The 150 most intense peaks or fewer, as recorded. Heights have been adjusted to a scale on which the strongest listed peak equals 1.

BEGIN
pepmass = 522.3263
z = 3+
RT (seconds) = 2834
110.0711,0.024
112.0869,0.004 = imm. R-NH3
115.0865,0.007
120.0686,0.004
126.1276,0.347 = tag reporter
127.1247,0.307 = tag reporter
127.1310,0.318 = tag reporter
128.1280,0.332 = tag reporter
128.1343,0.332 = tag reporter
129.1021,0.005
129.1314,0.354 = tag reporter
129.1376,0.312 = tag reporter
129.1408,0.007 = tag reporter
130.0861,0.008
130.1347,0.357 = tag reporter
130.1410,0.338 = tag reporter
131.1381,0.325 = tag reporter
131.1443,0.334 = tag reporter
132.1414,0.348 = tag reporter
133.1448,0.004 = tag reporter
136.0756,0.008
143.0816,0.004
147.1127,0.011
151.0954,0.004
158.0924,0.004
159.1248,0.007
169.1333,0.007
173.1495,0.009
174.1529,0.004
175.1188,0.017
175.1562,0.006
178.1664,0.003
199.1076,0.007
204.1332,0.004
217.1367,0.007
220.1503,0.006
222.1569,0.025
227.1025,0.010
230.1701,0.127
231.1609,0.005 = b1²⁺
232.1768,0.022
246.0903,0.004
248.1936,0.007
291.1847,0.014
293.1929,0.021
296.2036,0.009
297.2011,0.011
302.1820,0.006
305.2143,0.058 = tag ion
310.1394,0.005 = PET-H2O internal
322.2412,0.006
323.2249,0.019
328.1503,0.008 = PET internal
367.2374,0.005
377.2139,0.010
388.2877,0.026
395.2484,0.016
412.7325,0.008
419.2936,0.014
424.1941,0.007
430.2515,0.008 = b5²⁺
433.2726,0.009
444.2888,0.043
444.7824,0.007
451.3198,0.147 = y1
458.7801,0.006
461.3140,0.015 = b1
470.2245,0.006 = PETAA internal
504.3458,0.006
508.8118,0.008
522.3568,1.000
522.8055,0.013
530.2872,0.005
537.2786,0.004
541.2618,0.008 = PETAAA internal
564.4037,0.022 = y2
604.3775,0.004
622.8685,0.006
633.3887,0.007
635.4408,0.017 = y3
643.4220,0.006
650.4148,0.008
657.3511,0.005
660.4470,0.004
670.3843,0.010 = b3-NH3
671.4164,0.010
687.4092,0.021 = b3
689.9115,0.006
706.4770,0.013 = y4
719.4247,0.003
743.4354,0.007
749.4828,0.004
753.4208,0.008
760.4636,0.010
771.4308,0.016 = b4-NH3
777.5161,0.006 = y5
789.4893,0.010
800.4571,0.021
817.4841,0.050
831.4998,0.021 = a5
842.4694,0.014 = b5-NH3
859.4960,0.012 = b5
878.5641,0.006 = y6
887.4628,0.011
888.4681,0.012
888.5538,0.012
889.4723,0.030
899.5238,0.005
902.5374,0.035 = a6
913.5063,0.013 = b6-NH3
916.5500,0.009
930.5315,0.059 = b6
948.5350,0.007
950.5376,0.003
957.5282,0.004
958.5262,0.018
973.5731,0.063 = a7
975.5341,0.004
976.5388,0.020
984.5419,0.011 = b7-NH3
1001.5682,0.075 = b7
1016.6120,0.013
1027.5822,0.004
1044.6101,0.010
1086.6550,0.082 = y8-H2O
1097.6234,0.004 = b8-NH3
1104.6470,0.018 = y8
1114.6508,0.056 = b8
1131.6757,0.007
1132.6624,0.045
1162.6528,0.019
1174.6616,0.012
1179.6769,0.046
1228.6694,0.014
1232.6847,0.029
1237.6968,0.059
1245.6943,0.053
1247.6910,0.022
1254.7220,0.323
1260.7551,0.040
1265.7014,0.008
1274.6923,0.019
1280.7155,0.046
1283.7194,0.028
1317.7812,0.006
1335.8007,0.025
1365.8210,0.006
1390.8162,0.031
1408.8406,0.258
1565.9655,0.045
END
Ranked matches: {"(tmtpro)-RPETAAALK(tmtpro)": "99%"}
PTMs: a TMTpro tag on the N-terminus and a TMTpro tag on K9; Chemical formula: C57[13C]14H123N15[15N]4O19; Share of listed intensity explained: 61%; Bond coverage: 7 of 8; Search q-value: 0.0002; Observed mass: 1563.957 Da

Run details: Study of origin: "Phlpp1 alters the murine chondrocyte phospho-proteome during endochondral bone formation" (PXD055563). Source organism: Mus musculus. Sample details: material: chondrocytes; extract: total protein (unenriched); fraction: 07. The enzyme used for digestion was trypsin. Instrument: Orbitrap Fusion Lumos.